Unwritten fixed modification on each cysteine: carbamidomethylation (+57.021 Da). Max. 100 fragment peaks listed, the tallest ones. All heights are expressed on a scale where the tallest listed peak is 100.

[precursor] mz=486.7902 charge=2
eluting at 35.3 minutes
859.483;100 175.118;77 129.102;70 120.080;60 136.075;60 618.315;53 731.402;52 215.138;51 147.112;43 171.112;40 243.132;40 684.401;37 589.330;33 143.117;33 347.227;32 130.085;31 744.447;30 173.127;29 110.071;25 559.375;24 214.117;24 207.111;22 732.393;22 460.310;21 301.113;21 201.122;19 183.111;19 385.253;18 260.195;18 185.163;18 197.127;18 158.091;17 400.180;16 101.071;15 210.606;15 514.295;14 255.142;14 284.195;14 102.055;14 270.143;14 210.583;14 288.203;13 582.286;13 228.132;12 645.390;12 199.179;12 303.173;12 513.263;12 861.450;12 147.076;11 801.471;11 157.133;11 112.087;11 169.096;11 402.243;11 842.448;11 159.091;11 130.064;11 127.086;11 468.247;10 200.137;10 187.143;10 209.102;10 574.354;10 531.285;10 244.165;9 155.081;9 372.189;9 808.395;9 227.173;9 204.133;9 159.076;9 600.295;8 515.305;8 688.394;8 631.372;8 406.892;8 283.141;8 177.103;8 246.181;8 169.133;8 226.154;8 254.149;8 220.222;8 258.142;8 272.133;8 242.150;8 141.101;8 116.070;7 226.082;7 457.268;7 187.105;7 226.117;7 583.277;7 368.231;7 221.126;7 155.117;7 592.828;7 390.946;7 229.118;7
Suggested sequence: IDLGNLSIK (prob. 99%)
Mods: none
Precursor error: +0.7 ppm
Precursor neutral mass: 971.566 Da
Order not shown by the fragments: none
Ion assignments:
859.483	y8
129.102	y1-H2O
147.112	y1
347.227	y3
130.085	y1-NH3
460.310	y4
201.122	a2
260.195	y2
513.263	b5
574.354	y5
631.372	y6
229.118	b2

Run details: Digestion protease: trypsin. The instrument was Q Exactive HF-X.